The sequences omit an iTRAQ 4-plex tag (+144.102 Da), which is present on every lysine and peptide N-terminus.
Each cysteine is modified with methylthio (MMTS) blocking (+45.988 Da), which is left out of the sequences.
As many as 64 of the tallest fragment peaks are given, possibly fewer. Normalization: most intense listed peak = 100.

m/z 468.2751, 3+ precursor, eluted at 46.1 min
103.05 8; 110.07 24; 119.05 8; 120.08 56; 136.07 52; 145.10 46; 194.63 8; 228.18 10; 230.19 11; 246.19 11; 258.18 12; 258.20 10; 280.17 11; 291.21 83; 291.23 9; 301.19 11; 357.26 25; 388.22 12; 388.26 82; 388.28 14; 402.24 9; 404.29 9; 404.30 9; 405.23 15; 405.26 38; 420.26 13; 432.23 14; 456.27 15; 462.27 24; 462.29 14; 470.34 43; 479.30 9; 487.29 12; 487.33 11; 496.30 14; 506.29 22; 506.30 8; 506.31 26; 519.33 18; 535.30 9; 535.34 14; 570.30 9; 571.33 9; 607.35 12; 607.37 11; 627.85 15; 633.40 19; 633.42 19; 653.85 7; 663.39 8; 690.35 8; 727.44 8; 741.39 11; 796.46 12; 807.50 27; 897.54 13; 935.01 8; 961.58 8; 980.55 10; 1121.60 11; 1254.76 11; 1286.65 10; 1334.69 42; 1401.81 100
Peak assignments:
m/z 291.21: y(1)
m/z 405.26: y(2)
m/z 506.30: y(3)
m/z 607.35: y(4)
m/z 258.20: b(1)
m/z 357.26: b(2)
m/z 470.34: b(3)
m/z 633.40: b(4)
m/z 796.46: b(5)
m/z 897.54: b(6)
m/z 388.22: y(2)-NH3
m/z 980.55: b(7)-H2O
m/z 462.27: parent-H2O+++
Ranked matches:
1. LVLYYTTNK [99%]
Modifications: only the fixed ones; Formula: C61[13C]6H107N13[15N]2O17; Precursor mass error: -5.5 ppm; Precursor neutral mass: 1401.803 Da; Order taken from the database: none

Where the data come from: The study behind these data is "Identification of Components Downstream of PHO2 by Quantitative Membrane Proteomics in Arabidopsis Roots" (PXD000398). Origin (species): Arabidopsis thaliana. Root membrane proteins were digested with trypsin, labelled with iTRAQ 4-plex and fractionated by SCX. LC-MS/MS ran on a Waters Q-TOF Premier (replicate 1) or an AB SCIEX TripleTOF 5600 (replicates 2 and 3). Conditions of this sample: material: root; fraction: SCX fraction 48. The sample was digested using trypsin. Note that the instrument was TripleTOF 5600.